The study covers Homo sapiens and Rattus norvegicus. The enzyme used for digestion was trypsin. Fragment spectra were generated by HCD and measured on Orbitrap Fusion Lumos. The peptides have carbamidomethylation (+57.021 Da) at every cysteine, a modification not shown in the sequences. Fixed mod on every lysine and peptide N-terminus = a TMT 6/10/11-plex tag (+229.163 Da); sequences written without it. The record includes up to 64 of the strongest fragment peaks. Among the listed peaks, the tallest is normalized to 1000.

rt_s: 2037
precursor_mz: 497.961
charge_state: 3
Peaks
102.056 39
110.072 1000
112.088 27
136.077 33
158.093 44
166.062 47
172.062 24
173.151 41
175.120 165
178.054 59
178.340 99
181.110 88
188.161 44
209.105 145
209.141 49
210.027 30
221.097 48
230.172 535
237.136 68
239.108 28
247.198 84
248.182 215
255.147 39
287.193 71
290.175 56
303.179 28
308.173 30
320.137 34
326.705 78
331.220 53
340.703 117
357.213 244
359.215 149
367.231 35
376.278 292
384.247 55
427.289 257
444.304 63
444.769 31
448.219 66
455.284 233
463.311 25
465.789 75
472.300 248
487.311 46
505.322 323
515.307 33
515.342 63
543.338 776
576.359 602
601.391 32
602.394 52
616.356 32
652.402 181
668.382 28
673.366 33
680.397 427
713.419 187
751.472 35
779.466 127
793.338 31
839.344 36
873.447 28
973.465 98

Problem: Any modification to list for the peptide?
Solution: No modifications to list.

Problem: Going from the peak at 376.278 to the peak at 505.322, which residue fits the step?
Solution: Peak-to-peak difference 129.044; matches glutamate (E), residue mass 129.043.

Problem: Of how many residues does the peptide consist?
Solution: Its length is 9 residues.

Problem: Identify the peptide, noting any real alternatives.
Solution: EIAHVHAEK [secure]

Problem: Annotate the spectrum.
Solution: 102.056: imm. E | 110.072: imm. H | 181.110: int AH-CO | 209.105: int AH | 209.141: int HV-CO | 230.172: tag ion | 237.136: int HV | 308.173: int AHV | 331.220: a1+ | 340.703: b4++ | 357.213: y4++ | 359.215: b1+ | 376.278: y1+ | 444.304: a2+ | 472.300: b2+ | 487.311: y2-H2O+ | 505.322: y2+ | 515.342: a3+ | 543.338: b3+ | 576.359: y3+ | 652.402: a4+ | 680.397: b4+ | 713.419: y4+ | 751.472: a5+ | 779.466: b5+

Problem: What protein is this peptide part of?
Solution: Armadillo-like helical domain-containing protein 4 (ARMH4, Q86TY3, Homo sapiens), residues 36 to 44.

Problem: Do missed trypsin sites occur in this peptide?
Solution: There are none.

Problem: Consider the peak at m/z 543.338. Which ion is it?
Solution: The ion observed at m/z 543.338 is b3+. It represents the first 3 residues (EIA), charge 1+.

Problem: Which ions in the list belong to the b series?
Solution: b1, b2, b3, b4 and b5.